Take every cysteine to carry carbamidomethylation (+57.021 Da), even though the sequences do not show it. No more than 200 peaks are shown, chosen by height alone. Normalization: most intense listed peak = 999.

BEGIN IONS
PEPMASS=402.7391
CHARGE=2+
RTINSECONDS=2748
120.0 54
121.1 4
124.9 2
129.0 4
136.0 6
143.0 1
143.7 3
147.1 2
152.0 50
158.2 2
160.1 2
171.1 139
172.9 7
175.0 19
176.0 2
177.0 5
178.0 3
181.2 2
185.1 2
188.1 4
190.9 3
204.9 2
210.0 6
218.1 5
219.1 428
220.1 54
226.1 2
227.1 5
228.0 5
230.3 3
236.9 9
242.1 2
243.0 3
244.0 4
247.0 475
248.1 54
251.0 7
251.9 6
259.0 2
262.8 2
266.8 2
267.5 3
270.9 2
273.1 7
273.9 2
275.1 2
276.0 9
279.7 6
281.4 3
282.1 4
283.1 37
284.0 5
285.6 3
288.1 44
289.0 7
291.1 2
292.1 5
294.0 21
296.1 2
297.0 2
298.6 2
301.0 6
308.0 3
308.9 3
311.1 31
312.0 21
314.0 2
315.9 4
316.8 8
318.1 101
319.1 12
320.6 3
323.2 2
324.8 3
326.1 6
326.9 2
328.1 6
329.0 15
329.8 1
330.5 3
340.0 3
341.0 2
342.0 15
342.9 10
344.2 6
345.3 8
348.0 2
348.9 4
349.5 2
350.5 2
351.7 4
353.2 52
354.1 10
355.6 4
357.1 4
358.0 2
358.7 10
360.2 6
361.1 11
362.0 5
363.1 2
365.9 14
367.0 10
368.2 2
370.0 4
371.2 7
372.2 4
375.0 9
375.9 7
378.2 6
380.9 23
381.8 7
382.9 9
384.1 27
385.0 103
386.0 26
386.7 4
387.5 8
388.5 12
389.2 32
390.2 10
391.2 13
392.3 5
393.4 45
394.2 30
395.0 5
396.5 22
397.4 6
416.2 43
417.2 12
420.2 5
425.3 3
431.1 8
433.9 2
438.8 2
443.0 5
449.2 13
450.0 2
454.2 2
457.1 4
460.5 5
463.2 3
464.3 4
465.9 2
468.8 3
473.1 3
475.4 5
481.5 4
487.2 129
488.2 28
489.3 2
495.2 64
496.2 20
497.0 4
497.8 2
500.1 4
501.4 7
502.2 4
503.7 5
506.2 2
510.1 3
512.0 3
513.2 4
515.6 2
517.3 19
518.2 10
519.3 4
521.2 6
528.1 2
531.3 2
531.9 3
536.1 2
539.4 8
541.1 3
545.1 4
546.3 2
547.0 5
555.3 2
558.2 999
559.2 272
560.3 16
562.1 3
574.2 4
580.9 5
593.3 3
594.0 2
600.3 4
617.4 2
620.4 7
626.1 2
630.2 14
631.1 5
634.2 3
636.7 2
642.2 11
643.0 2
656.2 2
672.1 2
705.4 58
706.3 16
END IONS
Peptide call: VFAAQIR, very strong, 99%
Bond coverage: 5 of 6
Observed mass: 803.464 Da
Order not fixed by the main ion series: I6-R7
Fragment ions:
| m/z | ion |
|---|---|
| 288.1 | y2 |
| 416.2 | y3 |
| 487.2 | y4 |
| 558.2 | y5 |
| 705.4 | y6 |
| 353.2 | y6++ |
| 247.0 | b2 |
| 318.1 | b3 |
| 389.2 | b4 |
| 219.1 | a2 |
| 120.0 | imm F |
| 390.2 | b4 M+1 |
| 417.2 | y3 M+1 |
| 488.2 | y4 M+1 |
| 559.2 | y5 M+1 |
| 706.3 | y6 M+1 |

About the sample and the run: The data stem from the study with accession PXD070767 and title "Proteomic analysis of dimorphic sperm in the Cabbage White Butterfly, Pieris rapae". The sample analysed here came from Pieris rapae rapae. Sample conditions: health: wild-caught adult male. Protease for the digest: trypsin. The instrument was Orbitrap Fusion Lumos, and the fragmentation method was CID. Fragment masses are of low resolution, good to about 0.5 m/z.